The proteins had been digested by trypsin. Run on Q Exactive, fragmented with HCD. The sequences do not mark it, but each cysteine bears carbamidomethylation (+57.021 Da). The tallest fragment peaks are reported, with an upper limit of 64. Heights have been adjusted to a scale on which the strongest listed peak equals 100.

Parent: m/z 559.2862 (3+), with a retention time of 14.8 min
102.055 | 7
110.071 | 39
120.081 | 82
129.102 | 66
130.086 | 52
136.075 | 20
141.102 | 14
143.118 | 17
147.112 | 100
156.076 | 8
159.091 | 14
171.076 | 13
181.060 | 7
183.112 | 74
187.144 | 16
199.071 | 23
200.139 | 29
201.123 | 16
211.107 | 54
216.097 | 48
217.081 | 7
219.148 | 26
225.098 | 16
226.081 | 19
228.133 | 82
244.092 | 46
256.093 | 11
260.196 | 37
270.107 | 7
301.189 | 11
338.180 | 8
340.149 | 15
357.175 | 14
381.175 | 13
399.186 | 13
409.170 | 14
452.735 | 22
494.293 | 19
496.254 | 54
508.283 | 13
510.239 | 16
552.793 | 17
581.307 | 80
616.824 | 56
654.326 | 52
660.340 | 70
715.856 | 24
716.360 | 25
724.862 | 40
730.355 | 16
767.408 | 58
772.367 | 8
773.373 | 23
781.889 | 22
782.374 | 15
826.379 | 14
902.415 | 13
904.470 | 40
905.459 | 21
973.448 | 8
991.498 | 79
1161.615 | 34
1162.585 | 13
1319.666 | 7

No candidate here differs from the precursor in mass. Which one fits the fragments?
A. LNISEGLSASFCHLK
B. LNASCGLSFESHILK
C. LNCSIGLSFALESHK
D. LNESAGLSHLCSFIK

LNESAGLSHLCSFIK, option D. Matched b and y ions: 5 for A, 6 for B, 4 for C and 19 for D.

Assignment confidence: high
Peaks accounted for: Imm-E (102.055), Imm-H (110.071), Imm-F (120.081), y1-H2O (129.102), y1-NH3 (130.086), y1 (147.112), LS-H2O internal (183.112), ES-H2O internal (199.071), a2 (200.139), LS internal (201.123), b2-NH3 (211.107), SAG internal (216.097), ES internal (217.081), SH internal (225.098), NE-H2O internal (226.081), b2 (228.133), NE internal (244.092), y2 (260.196), LSH internal (338.180), b3-NH3 (340.149), b3 (357.175), y7(2+) (452.735), y4 (494.293), y8(2+) (496.254), y9(2+) (552.793), y10(2+) (581.307), y11(2+) (616.824), y5 (654.326), y12(2+) (660.340), y13-H2O(2+) (715.856), y13-H2O(2+)+i (716.360), y13(2+) (724.862), y6 (767.408), y14-NH3(2+) (773.373), y14(2+) (781.889), y7 (904.470), y8 (991.498), y10 (1161.615), y12 (1319.666)